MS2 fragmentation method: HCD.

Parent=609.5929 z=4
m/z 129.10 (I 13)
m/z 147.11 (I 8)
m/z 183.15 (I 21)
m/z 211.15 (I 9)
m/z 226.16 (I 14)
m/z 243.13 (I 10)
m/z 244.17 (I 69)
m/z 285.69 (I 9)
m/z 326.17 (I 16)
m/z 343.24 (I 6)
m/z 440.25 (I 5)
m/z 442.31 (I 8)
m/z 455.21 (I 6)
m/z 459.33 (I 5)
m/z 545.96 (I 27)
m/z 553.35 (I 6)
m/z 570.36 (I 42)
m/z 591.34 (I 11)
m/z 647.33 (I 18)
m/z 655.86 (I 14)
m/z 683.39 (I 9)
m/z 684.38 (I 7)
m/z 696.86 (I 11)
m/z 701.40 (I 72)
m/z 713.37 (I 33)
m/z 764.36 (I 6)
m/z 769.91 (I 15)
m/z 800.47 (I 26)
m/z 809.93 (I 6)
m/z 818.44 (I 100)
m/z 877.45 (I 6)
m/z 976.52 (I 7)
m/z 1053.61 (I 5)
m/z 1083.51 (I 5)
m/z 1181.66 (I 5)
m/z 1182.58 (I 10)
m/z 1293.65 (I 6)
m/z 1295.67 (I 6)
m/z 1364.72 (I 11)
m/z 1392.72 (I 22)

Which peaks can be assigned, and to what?
147.11 [y1]; 244.17 [y2]; 343.24 [y3]; 1053.61 [y9]; 591.34 [y11++]; 655.86 [y12++]; 713.37 [y13++]; 769.91 [y14++]; 818.44 [y15++]; 545.96 [y15+++]; 442.31 [b4]; 570.36 [b5]; 285.69 [b5++]; 701.40 [b6]; 800.47 [b7]; 129.10 [y1-H2O]; 226.16 [y2-H2O]; 809.93 [y15-NH3++]; 683.39 [b6-H2O]; 684.38 [b6-NH3]; 1364.72 [b13-H2O]; 183.15 [int PL-CO]; 211.15 [int PL]; 326.17 [int PLD]; 455.21 [int PLDE]

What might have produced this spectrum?
1. KSLLQMVPLDEGASERPLQVPK [confident, 99%]

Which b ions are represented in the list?
b4, b5, b6 and b7.

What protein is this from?
Inositol polyphosphate 5-phosphatase OCRL (OCRL, Q01968), residues 715 to 736.